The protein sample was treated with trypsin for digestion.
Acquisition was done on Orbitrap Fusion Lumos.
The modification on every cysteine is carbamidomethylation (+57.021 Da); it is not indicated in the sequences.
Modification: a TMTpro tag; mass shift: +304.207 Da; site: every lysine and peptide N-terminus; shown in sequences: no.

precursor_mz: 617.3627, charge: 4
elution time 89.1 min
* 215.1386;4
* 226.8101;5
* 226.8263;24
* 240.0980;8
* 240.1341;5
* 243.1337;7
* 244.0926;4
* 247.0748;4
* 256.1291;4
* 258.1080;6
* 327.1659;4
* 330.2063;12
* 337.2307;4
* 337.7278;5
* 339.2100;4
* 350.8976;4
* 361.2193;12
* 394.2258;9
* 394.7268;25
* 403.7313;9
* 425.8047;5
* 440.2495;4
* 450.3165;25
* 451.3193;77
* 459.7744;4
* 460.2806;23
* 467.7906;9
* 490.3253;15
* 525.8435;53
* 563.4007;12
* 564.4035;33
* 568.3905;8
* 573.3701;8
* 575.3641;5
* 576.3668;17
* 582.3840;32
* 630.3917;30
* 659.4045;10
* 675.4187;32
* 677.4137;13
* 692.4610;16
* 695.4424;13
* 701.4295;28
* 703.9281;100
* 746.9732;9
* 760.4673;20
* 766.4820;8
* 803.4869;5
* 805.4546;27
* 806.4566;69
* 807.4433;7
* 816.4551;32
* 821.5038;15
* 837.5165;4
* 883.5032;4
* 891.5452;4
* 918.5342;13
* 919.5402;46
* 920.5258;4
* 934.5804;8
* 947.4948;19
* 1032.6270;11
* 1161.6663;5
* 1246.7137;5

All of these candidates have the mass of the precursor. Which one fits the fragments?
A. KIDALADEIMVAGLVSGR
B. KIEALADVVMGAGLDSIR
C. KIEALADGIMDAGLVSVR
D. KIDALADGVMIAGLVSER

KIEALADGIMDAGLVSVR (C). The counts of b and y ions that match are 1 for A, 5 for B, 14 for C and 1 for D.

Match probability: 99%
Identified fragments:
b8(2+): 703.9281
b4(2+): 525.8435
y8: 816.4551
b5(2+): 582.3840
b7(2+): 675.4187
y6: 630.3917
y7: 701.4295
b9(2+): 760.4673
y9: 947.4948
b3(2+): 490.3253
y3: 361.2193
y5: 573.3701
b2(2+): 425.8047
internal ADG: 244.0926
b11(2+): 883.5032